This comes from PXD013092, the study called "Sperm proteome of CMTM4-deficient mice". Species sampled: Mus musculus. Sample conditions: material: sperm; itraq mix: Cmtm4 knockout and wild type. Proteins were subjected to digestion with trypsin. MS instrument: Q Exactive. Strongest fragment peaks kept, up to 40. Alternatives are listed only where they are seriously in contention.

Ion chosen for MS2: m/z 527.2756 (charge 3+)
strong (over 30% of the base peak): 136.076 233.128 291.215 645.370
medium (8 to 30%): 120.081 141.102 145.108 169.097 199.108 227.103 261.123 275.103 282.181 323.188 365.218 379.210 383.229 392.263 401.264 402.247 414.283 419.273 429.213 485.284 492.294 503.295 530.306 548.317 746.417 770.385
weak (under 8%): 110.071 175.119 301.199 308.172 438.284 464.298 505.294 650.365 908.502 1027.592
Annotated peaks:
y1+ +K(+144.10) 291.215
y2+ +Q 419.273
y3+ +E 548.317
y4+ +P 645.370
y4++ 323.188
y5+ +T 746.417
y8+ +PAL 1027.592
y2-H2O+ 401.264
y2-NH3+ 402.247
y3-H2O+ 530.306
y8-H2O++ 505.294
b2-H2O+ 275.103
internal PA-CO 141.102
internal PA 169.097
internal TP 199.108
internal PE 227.103
internal YP-CO 233.128
internal YP 261.123
internal PAL 282.181
internal PALT 383.229
internal PYPA 429.213
imm. Y 136.076
tag ion 145.108
Possible identities:
#1 (+42.01)-SYPYPALTPEQK(+144.10), probability 0.99
Modified residues: acetylation on the N-terminus and an iTRAQ 4-plex tag on K12; Formula: C71[13C]3H110N15[15N]O22; Theoretical neutral mass: 1578.8052 Da; Error: -0.1 ppm; Organism: Mus musculus